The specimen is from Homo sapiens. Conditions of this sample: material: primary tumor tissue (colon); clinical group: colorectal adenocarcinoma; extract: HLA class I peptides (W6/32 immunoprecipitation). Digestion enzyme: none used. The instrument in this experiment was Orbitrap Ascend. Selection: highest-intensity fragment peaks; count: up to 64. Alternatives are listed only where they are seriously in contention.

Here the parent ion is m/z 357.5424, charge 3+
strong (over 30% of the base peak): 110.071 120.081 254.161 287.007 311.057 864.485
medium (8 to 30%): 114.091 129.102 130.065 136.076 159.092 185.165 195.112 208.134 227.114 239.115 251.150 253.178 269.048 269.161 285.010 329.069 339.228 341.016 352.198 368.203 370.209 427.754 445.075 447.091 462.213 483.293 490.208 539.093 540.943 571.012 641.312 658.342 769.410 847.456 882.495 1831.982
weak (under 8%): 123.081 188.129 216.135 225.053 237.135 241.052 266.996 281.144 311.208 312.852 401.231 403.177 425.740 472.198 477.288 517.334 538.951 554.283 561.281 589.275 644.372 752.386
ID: RPNWSKLVA 99%
Calculated mass: 1069.6033 Da
Explained intensity: 21%
Bond coverage: 6 of 8
Precursor neutral mass: 1069.605 Da
Annotation:
- imm(W), 159.09
- b2-NH3, 237.14
- b2, 254.16
- b3, 368.20
- y5, 517.33
- b4, 554.28
- b5, 641.31
- b6-NH3, 752.39
- b6, 769.41
- b7-H2O, 864.49
- b7, 882.50